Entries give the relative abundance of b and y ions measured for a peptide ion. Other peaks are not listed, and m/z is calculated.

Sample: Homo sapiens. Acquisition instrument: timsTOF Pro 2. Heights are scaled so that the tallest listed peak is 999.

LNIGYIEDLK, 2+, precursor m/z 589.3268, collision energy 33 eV
228.1343 555 = b(2)
260.1969 285 = y(2)
341.2183 188 = b(3)
375.2238 375 = y(3)
504.2664 245 = y(4)
561.3031 261 = b(5)
617.3505 347 = y(5)
674.3872 424 = b(6)
780.4138 844 = y(6)
803.4298 310 = b(7)
837.4352 999 = y(7)
918.4567 41 = b(8)
950.5193 669 = y(8)
1064.5623 444 = y(9)

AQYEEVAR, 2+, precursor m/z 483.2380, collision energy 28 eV
200.1030 160 = b(2)
246.1561 151 = y(2)
345.2245 174 = y(3)
363.1663 93 = b(3)
474.2671 228 = y(4)
603.3097 359 = y(5)
766.3730 999 = y(6)
894.4316 168 = y(7)

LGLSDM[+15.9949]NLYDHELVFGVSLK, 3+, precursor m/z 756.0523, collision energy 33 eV
260.1969 669 = y(2)
638.2874 999 = b(11)^2
650.3872 525 = y(6)
703.8694 711 = y(12)^2
749.4556 216 = y(7)
760.4114 814 = y(13)^2
860.4182 556 = b(8)
862.5397 793 = y(8)
948.4641 412 = y(16)^2
960.4641 412 = b(17)^2
991.9800 824 = y(17)^2
1048.5221 608 = y(18)^2
1077.0328 700 = y(19)^2

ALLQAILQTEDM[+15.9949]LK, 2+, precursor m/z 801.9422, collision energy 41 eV
260.1969 390 = y(2)
298.2125 248 = b(3)
426.2711 819 = b(4)
497.3082 999 = b(5)
522.2592 124 = y(4)
610.3923 807 = b(6)
651.3018 282 = y(5)
723.4763 113 = b(7)
752.3495 717 = y(6)
851.5349 203 = b(8)
880.4081 942 = y(7)
952.5826 333 = b(9)
993.4921 531 = y(8)
1106.5762 361 = y(9)
1177.6133 660 = y(10)
1305.6719 536 = y(11)
1418.7560 158 = y(12)